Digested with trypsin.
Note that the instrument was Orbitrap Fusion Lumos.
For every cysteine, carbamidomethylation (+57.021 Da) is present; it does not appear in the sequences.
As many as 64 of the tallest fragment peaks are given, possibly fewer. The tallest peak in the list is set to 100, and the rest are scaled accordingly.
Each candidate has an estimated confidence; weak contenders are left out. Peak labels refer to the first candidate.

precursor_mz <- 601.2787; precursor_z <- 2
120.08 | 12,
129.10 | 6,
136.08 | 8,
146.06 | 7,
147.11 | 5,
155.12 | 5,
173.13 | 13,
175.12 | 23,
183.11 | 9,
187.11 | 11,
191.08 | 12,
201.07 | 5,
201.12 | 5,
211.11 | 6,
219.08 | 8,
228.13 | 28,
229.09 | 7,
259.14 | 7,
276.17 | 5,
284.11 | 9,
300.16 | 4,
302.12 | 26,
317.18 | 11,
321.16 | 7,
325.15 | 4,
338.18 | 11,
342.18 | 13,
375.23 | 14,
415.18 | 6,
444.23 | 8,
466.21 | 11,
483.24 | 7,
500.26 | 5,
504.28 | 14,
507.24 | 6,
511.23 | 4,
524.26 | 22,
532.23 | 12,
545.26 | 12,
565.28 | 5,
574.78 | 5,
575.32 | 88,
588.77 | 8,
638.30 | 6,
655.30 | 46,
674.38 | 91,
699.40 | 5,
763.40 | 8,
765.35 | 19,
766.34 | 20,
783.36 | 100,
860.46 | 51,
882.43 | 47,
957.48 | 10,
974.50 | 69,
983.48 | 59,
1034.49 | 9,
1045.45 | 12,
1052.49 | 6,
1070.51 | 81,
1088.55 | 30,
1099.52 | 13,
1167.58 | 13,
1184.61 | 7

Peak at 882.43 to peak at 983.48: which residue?
Gap: 101.05 | Match: threonine (T) | Residue mass: 101.05

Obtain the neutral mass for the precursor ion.
It comes to 1200.543 Da, via (m/z − 1.00728) × 2.

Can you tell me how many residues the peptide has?
Peptide length = 9 residues.

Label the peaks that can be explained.
mz,ion
175.12,y1+
338.18,y2+
524.26,y3+
655.30,y4+
783.36,y5+
882.43,y6+
983.48,y7+
1070.51,y8+
219.08,b2+
321.16,y2-NH3+
507.24,y3-NH3+
766.34,y5-NH3+
483.24,y7-H2O++
1052.49,y8-H2O+
201.07,b2-H2O+
302.12,b3-H2O+
191.08,a2+
173.13,internal TV-CO
183.11,internal TV-H2O
201.12,internal TV
136.08,Y immonium

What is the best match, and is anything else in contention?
{"MSTVQMWYR": "99%"}
Further peaks fit a co-eluting peptide: INNWVAEVTR (2+), giving b2+ 228.13, y2+ 276.17, b3+ 342.18, y3+ 375.23, y4+ 504.28, y5+ 575.32, y6+ 674.38, y7+ 860.46, y8+ 974.50, y9+ 1088.55